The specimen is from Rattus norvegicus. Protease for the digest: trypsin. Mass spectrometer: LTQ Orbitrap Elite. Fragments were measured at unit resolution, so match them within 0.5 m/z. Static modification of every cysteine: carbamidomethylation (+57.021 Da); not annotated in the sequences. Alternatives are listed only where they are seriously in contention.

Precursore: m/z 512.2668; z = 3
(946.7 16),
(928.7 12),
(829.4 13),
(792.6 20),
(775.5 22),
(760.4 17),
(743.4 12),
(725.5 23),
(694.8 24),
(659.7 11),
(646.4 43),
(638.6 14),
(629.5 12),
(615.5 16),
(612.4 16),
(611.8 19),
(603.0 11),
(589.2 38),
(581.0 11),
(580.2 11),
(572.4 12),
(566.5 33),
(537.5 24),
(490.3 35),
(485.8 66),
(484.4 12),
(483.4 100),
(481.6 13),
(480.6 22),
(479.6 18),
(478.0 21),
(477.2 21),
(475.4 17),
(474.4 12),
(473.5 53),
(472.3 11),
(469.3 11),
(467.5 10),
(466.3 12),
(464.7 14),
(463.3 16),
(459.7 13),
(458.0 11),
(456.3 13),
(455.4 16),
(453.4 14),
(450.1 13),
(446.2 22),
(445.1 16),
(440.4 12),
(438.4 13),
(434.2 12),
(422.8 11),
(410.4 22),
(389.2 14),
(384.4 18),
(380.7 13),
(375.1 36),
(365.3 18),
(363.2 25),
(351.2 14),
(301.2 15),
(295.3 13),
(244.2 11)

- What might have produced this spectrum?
  KLAAVT[+27.9949]YNGVDNNK (prob. 0.85) / something else (prob. 0.15)

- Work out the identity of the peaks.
  375.1: y(3)
490.3: y(4)
589.2: y(5)
646.4: y(6)
760.4: y(7)
380.7: y(7)^2
611.8: y(11)^2
384.4: b(4)
483.4: b(5)
612.4: b(6)
775.5: b(7)
472.3: y(4)-H2O
466.3: b(5)-NH3
455.4: a(5)
295.3: b(3)-H2O or y(5)^2
694.8: b(13)^2 or y(13)-H2O^2
484.4: b(5) isotope